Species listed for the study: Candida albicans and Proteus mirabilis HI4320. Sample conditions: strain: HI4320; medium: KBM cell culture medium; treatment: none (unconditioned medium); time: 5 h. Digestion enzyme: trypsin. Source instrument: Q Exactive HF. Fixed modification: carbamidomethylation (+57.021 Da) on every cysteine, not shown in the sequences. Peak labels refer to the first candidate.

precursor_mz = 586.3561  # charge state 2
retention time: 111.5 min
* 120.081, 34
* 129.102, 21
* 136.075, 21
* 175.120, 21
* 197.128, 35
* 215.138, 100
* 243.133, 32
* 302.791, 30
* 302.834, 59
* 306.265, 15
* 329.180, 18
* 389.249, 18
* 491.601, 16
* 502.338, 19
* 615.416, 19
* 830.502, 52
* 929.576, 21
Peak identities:
y1 +R: 175.12
y3 +TL: 389.25
y4 +I: 502.34
y5 +I: 615.42
y7 +SQ: 830.50
y8 +V: 929.58
b2 +EL: 243.13
a2: 215.14
internal-SQI: 329.18
Peptide: ELVSQIITLR (confidence 99%)
Mods: none
Elemental formula: C52H94N14O16
Theoretical neutral mass: 1170.6972 Da
Precursor mass error: +0.4 ppm
Bonds covered: 6 of 9
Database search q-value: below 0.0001
Taxon: Proteus mirabilis
Neutral mass: 1170.698 Da
Stretches of unproven order: E1-L2, S4-Q5, T8-L9